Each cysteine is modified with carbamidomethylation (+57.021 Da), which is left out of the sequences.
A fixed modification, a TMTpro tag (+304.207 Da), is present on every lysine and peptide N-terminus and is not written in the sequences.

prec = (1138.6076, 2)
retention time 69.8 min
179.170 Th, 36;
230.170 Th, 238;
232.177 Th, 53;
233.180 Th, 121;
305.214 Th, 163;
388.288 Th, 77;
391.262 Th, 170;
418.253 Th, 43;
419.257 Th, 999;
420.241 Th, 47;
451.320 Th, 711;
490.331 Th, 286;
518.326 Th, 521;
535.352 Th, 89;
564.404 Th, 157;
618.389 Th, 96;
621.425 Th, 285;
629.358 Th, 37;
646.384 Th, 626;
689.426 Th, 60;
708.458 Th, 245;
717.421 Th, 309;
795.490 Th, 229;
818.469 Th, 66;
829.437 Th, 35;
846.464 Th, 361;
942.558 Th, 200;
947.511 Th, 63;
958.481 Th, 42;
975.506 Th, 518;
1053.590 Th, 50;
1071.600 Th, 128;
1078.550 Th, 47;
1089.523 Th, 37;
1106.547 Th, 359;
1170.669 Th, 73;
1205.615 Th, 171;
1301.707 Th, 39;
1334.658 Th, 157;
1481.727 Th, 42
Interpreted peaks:
ion	m/z
y1	451.320
y2	564.404
y3	621.425
y4	708.458
y5	795.490
y6	942.558
y7	1071.600
y8	1170.669
y9	1301.707
b1	419.257
b2	518.326
b3	646.384
b4	717.421
b5	846.464
b6	975.506
b7	1106.547
b8	1205.615
b9	1334.658
b10	1481.727
y7-H2O	1053.590
b3-NH3	629.358
b5-NH3	829.437
b6-NH3	958.481
b7-NH3	1089.523
a1	391.262
a2	490.331
a3	618.389
a4	689.426
a5	818.469
a6	947.511
a7	1078.550
tag ion	305.214
Top candidate: NVQAEEMVEFSSGLK (99%)
Elemental formula: C87[13C]14H164N20[15N]4O32S; Calculated monoisotopic mass: 2275.2015 Da; Intensity explained: 91%; Residues the ladder does not order: none

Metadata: The sample comes from Rattus norvegicus. Recorded for this sample: material: whole brain. Peptides were generated by digestion with trypsin. MS2 spectra: HCD, acquired on Orbitrap Fusion.